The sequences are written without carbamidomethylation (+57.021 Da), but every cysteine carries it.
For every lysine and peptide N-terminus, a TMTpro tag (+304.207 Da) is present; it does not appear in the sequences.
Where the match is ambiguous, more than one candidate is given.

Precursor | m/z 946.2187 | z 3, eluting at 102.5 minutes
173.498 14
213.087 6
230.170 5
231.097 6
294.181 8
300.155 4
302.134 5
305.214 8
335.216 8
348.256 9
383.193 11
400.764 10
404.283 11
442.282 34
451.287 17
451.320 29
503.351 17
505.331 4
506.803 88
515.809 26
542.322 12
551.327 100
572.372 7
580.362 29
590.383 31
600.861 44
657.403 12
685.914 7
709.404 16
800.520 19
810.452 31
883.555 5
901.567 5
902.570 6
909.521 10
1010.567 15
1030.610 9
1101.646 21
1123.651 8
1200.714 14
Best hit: VVSPLTEAVLGETLLTVTEEK
Match probability: 99%
Other possibilities: none
Precursor error: +0.0 ppm | Protein match: Transmembrane protein 132E (Tmem132e, A0A096MJF9) | Protein positions: 660-680 | Species: Rattus norvegicus
Annotated peaks:
173.498 14 n/a
213.087 6 n/a
230.170 5 n/a
231.097 6 n/a
294.181 8 n/a
300.155 4 int(EAV)
302.134 5 int(TEA)
305.214 8 cleaved tag
335.216 8 n/a
348.256 9 n/a
383.193 11 n/a
400.764 10 n/a
404.283 11 b1
442.282 34 n/a
451.287 17 n/a
451.320 29 y1
503.351 17 b2
505.331 4 n/a
506.803 88 n/a
515.809 26 n/a
542.322 12 n/a
551.327 100 n/a
572.372 7 b3-H2O
580.362 29 y2
590.383 31 b3
600.861 44 n/a
657.403 12 n/a
685.914 7 n/a
709.404 16 y3
800.520 19 b5
810.452 31 y4
883.555 5 b6-H2O
901.567 5 b6
902.570 6 b6+i
909.521 10 y5
1010.567 15 y6
1030.610 9 b7
1101.646 21 b8
1123.651 8 y7
1200.714 14 b9

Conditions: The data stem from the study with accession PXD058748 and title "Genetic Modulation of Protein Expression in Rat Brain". Species sampled: Rattus norvegicus. Peptides were produced with trypsin as the protease. Precursors were fragmented using HCD; instrument: Orbitrap Fusion.